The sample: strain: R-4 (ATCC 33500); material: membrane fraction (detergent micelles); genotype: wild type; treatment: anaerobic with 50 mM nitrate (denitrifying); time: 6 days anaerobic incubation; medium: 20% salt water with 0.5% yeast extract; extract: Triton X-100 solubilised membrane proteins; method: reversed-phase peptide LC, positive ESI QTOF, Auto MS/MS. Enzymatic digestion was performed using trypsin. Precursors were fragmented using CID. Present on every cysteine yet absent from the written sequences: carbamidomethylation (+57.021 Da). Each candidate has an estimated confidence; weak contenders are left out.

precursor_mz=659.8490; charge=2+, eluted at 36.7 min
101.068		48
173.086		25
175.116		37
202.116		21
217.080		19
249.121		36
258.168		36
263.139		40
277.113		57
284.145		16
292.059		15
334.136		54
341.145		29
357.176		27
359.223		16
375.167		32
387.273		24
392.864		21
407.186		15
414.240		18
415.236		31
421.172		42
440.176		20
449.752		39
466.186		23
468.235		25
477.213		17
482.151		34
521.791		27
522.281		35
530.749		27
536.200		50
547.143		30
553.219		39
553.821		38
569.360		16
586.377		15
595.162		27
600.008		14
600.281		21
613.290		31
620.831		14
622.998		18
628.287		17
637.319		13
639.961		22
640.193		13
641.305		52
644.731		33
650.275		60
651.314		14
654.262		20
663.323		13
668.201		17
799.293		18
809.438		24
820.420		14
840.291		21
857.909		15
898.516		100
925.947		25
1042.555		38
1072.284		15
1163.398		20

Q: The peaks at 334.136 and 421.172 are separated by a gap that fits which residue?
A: Peak-to-peak difference 87.036; matches serine (S), residue mass 87.032.

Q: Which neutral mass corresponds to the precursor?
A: 1317.683 Da, i.e. (m/z − 1.00728) × 2.

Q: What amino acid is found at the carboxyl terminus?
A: The residue is arginine (R).

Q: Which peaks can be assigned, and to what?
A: y1 at 175.116; y3 at 387.273; y5 at 586.377; y8 at 898.516; y8^2 at 449.752; y10 at 1042.555; y10^2 at 521.791; b2 at 277.113; b3 at 334.136; b4 at 421.172; a2 at 249.121

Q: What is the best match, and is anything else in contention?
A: FEGSPSQQAVIR
Confidence: highly likely